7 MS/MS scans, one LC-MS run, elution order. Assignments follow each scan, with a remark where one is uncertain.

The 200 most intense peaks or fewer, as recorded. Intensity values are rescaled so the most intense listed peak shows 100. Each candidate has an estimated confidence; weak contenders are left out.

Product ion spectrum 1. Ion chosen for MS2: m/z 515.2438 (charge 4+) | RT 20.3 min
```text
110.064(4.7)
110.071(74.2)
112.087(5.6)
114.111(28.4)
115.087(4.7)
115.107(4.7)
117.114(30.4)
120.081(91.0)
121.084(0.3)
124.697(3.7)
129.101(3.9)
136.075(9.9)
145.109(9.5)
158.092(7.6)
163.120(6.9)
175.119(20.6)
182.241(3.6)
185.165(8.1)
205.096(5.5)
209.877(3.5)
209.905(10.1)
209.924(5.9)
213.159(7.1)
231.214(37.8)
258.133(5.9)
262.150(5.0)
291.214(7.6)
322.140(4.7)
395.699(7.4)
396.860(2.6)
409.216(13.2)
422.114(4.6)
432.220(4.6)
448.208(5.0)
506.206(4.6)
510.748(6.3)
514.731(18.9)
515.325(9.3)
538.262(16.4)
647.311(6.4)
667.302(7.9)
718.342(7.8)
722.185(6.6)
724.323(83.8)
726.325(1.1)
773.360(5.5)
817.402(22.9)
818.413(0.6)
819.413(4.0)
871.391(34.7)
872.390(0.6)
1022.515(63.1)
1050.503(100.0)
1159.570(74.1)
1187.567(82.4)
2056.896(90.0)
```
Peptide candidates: {"[iTRAQ4plex]-GSGSGSGRPYHFGEESFR": "strong"}
PTMs: an iTRAQ 4-plex tag on the N-terminus | Theoretical neutral mass: 2056.9473 Da | From protein: Cupin type-1 domain-containing protein (TRITD_5Bv1G214030, A0A9R0XJR3) | Cleavage: one end was not made by the enzyme | Stretches of unproven order: G1-R8, P9-Y10, S16-F17
Identified fragments: b10 = 1050.503, imm. F = 120.081, y6 = 724.323, b11 = 1187.567, imm. H = 110.071, a11 = 1159.570, a10 = 1022.515, y7 = 871.391, reporter ion = 117.114, reporter ion = 114.111, y1 = 175.119, y4 = 538.262, y3 = 409.216, imm. Y = 136.075, intact tag = 145.109, y5 = 667.302, y1-17 = 158.092, b8(2+) = 395.699, precursor-18(4+) = 510.748, imm. R-17 = 112.087, int. FG = 205.096, b8-17 = 773.360, reporter ion = 115.107, y7 13C = 872.390, imm. F 13C = 121.084

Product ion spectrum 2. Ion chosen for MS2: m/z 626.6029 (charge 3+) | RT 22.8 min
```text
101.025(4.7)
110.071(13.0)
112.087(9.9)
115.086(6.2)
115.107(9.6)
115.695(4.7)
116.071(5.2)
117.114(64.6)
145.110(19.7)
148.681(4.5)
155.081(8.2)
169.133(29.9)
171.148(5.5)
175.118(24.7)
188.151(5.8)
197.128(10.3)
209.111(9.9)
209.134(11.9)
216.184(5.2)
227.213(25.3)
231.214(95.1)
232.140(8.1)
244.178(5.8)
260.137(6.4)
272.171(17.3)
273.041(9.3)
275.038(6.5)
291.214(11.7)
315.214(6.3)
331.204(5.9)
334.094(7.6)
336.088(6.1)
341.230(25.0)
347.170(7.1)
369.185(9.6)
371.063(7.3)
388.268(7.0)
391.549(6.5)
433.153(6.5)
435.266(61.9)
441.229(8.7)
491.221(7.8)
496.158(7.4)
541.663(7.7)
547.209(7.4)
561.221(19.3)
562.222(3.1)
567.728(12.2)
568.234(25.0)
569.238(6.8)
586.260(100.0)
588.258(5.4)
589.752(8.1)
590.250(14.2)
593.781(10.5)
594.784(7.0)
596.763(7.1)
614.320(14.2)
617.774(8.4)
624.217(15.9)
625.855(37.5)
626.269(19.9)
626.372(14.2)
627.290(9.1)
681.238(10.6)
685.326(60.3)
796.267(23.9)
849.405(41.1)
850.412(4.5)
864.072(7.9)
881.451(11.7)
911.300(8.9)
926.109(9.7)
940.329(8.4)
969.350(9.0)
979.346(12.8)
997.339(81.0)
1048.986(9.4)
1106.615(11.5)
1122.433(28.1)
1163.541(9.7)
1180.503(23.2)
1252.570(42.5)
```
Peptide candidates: {"[iTRAQ4plex]-DSC[Methylthio]QGDSGGPVVC[Trioxidation]SGK[iTRAQ4plex]": "strong"}
PTMs: an iTRAQ 4-plex tag on the N-terminus, methylthio (MMTS) blocking on C3, trioxidation on C13 and an iTRAQ 4-plex tag on K16 | Theoretical neutral mass: 1876.7845 Da | From protein: Serine protease 1 (PRSS1, P00760) | Stretches of unproven order: S7-G8, P10-V11, S14-G15
Identified fragments: y4 = 586.260, b9 = 997.339, reporter ion = 117.114, y3 = 435.266, y5 = 685.326, b6 = 796.267, y11-17 = 1180.503, intact tag = 145.110, b4 = 624.217, b9-18 = 979.346, y3-18(2+) = 209.134, y7 = 881.451, y1 = 291.214, b5 = 681.238, reporter ion = 115.107, a9 = 969.350, y7(2+) = 441.229, b8 = 940.329, a1 = 232.140, b3 = 496.158, b2 = 347.170, b1 = 260.137, y2-17 = 331.204

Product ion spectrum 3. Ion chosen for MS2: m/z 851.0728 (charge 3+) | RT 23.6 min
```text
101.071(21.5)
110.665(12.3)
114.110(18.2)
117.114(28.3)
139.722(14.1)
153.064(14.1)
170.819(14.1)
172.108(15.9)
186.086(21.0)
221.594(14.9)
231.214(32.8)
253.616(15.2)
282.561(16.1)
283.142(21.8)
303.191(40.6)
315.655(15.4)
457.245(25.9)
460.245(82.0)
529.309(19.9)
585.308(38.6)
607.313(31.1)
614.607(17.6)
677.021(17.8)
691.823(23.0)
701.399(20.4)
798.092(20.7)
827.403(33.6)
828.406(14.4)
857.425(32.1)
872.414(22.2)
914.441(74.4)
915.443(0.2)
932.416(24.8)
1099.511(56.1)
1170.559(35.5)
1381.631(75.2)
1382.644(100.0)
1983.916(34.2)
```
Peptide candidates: {"[iTRAQ4plex]-SPQQSGQGQQPGQGQSGYFPTSR": "strong"}
PTMs: an iTRAQ 4-plex tag on the N-terminus | Theoretical neutral mass: 2550.1969 Da | Cleavage: one end was not made by the enzyme | Stretches of unproven order: S1-Q3, S5-Q7, P11-Q13, G14-S16, G17-Y18, P20-R23
Identified fragments: y13 13C = 1382.644, y4 = 460.245, y13 = 1381.631, b8 = 914.441, y10 = 1099.511, b4 = 585.308, b10 = 1170.559, y7 = 827.403, b7 = 857.425, y5 = 607.313, reporter ion = 117.114, b3 = 457.245, imm. Q = 101.071, int. GQ = 186.086, reporter ion = 114.110, y7 13C = 828.406, b8 13C = 915.443

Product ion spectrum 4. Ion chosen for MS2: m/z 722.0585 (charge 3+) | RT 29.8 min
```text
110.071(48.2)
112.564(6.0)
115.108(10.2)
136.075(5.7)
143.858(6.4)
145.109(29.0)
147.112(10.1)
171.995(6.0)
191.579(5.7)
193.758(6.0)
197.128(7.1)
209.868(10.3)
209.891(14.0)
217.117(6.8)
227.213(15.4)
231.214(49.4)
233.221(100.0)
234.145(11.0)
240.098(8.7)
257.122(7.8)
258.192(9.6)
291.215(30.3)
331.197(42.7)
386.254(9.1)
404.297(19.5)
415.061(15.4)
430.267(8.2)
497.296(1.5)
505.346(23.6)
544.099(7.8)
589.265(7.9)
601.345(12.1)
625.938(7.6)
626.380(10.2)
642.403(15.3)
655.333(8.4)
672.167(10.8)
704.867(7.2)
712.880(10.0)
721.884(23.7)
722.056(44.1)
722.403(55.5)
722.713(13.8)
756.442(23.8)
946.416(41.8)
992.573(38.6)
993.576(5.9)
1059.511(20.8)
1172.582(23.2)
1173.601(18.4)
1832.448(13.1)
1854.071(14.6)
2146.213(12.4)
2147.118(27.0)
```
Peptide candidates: {"[iTRAQ4plex]-LQSQN[Deamidated]DDIIHVNHTLK[iTRAQ4plex]": "strong"}
PTMs: an iTRAQ 4-plex tag on the N-terminus, deamidation on N5 and an iTRAQ 4-plex tag on K16 | Theoretical neutral mass: 2163.1528 Da | Stretches of unproven order: S3-Q4, N5-D7
Identified fragments: imm. H = 110.071, precursor(3+) = 722.056, b7 = 946.416, y7 = 992.573, y1 = 291.215, intact tag = 145.109, y5 = 756.442, y3 = 505.346, b9 = 1172.582, b8 = 1059.511, y2 = 404.297, y4 = 642.403, b4 = 601.345, reporter ion = 115.108, b1 = 258.192, b2 = 386.254, b10(2+) = 655.333, b11(2+) = 704.867, y7 13C = 993.576

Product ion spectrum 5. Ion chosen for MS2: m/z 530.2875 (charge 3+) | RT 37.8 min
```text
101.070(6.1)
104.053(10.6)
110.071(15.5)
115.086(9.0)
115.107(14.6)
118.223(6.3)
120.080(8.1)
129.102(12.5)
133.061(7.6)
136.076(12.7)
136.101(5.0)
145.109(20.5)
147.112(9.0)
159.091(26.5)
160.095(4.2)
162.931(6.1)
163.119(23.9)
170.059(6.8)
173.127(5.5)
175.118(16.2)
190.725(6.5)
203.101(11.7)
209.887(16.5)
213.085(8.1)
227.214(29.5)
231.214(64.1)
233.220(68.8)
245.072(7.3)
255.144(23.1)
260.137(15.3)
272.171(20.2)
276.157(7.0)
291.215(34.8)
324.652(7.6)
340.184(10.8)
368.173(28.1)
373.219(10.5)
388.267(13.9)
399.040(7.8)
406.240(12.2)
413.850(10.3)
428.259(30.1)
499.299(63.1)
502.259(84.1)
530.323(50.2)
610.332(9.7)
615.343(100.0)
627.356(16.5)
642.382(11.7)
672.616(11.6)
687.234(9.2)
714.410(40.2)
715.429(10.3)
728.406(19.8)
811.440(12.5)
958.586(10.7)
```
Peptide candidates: {"[iTRAQ4plex]-DIELVM[Oxidation]TQAGVPR": "very strong"}
PTMs: an iTRAQ 4-plex tag on the N-terminus and oxidation on M6 | Theoretical neutral mass: 1587.8412 Da | Stretches of unproven order: G10-V11
Identified fragments: b4 = 615.343, b3 = 502.259, y5 = 499.299, b5 = 714.410, y4 = 428.259, y2-17 = 255.144, intact tag = 145.109, y2 = 272.171, y7 = 728.406, y6 = 627.356, y1 = 175.118, b1 = 260.137, reporter ion = 115.107, y8-64 = 811.440, imm. M = 104.053, b2 = 373.219, y6-17 = 610.332, imm. Q = 101.070

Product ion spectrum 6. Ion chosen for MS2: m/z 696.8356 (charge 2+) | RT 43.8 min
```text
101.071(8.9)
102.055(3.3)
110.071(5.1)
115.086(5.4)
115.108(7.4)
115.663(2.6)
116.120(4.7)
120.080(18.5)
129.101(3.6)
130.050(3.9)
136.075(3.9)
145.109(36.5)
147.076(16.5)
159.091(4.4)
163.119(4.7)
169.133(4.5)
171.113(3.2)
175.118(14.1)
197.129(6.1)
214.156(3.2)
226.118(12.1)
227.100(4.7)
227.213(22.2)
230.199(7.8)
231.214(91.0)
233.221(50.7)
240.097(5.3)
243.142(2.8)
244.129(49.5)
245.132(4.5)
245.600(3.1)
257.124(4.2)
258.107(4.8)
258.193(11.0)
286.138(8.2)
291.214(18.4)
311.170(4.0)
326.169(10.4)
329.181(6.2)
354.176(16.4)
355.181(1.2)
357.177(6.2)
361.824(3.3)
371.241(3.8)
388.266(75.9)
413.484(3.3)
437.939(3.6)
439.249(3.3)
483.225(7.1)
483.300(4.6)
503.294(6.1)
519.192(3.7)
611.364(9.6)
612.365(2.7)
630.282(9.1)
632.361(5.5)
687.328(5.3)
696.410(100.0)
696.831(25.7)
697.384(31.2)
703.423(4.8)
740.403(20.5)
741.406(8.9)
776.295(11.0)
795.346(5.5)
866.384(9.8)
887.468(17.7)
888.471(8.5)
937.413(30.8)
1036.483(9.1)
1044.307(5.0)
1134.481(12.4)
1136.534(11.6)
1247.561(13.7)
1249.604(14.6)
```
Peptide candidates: {"VADAVAALSC[Methylthio]EAAR": "moderate"}
Identified fragments: y9 = 937.413, precursor(2+) = 696.831, y1 = 175.118, y8 = 866.384, y10 = 1036.483, b3 = 286.138, reporter ion = 115.108, a4 = 329.181, b4 = 357.177, y7 = 795.346, reporter ion = 116.120, imm. E = 102.055, b2 = 171.113

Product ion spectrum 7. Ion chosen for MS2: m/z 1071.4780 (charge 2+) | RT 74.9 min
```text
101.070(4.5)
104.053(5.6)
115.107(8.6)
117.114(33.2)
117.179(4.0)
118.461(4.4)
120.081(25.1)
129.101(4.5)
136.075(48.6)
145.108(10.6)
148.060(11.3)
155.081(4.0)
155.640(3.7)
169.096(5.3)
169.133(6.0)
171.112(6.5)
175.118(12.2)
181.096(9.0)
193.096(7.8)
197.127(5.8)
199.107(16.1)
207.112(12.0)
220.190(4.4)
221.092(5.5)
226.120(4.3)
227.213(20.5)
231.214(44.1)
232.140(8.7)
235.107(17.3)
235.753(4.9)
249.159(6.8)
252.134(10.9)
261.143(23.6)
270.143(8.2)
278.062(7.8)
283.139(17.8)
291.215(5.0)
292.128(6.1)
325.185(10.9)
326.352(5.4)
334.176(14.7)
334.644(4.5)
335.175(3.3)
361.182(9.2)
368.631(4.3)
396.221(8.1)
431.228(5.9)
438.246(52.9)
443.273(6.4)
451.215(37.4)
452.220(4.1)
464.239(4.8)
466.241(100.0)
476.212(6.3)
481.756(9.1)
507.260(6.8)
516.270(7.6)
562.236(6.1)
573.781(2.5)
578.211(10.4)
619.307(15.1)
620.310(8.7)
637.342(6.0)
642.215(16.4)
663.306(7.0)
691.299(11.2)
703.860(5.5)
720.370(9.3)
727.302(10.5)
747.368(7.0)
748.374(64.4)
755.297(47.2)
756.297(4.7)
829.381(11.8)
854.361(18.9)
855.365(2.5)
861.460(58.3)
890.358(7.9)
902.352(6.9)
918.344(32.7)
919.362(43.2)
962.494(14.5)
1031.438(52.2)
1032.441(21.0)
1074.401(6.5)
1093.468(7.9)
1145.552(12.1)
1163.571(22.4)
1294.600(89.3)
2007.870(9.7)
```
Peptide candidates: {"[iTRAQ4plex]-SAYPGQITSNMFC[Methylthio]AGYLE": "very strong"}
PTMs: an iTRAQ 4-plex tag on the N-terminus and methylthio (MMTS) blocking on C13 | Theoretical neutral mass: 2140.9390 Da | From protein: Serine protease 1 (PRSS1, P00760) | Cleavage: one end was not made by the enzyme | Stretches of unproven order: A2-Y3, P4-Q6, S9-N10, F12-Y16
Identified fragments: b3 = 466.241, b11 = 1294.600, b6 = 748.374, b7 = 861.460, a3 = 438.246, imm. Y = 136.075, reporter ion = 117.114, imm. F = 120.081, y2 = 261.143, b10 = 1163.571, int. PGQ = 283.139, int. AY = 235.107, int. GYL = 334.176, b8 = 962.494, b10-18 = 1145.552, int. AY-28 = 207.112, y1 = 148.060, intact tag = 145.108, b1 = 232.140, reporter ion = 115.107, int. PGQI = 396.221, int. GY-28 = 193.096, int. C[Methylthio]AG = 278.062, int. AGY = 292.128, imm. M = 104.053, int. GY = 221.092, imm. Q = 101.070, int. PG = 155.081

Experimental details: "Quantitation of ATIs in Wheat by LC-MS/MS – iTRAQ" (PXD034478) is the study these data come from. Species in the dataset: Triticum aestivum and Triticum turgidum subsp. durum. Sample conditions: material: wholemeal flour (grain); extract: total extractable protein (50% 1-propanol, Tris-HCl, DTT), tryptic peptides; itraq mix: control cultivar (114, 116) and ATI-silenced line (115, 117). Cleavage enzyme: trypsin. Note that the instrument was Q Exactive HF.